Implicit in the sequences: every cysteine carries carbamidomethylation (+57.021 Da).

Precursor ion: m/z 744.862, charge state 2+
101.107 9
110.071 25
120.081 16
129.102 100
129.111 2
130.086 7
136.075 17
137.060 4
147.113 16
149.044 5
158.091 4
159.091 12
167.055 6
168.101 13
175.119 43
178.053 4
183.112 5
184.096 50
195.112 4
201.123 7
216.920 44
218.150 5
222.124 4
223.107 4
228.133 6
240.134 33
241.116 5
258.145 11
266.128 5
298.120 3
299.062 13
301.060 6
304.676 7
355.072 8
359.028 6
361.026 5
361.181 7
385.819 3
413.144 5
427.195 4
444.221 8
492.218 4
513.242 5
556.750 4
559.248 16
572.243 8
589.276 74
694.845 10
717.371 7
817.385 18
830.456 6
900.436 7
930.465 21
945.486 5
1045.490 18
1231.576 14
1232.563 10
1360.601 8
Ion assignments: y1+ +R 175.119 | y3+ +AD 361.181 | y4+ +M 492.218 | y5+ +P 589.276 | y6+ +K[+100.0160] 817.385 | y7+ +L 930.465 | y8+ +D 1045.490 | y9+ +W 1231.576 | y10+ +E 1360.601 | b2+ +KE 258.145 | b3+ +W 444.221 | b4+ +D 559.248 | b6+ +LK[+100.0160] 900.436 | y1-NH3+ 158.091 | y5-NH3+ 572.243 | b2-H2O+ 240.134 | b2-NH3+ 241.116 | b3-NH3+ 427.195 | a1+ 101.107 | imm. R 129.111 | imm. W 159.091
Possible peptides:
* KEWDLK[+100.0160]PMADR, probability 99%
Modifications: succinylation on K6 | Calculated monoisotopic mass: 1487.7079 Da | Matched intensity: 42% | Protein's organism: Mus musculus | Order not shown by the fragments: A9-D10

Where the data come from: This one is from Mus musculus. Recorded for this sample: strain: C57BL/6; material: brain tissue; treatment: sham (saline injection); time: 3 days after surgery; extract: succinyllysine-enriched peptides. The peptides result from digestion with trypsin. Fragmentation was carried out by HCD, with Q Exactive HF as the instrument.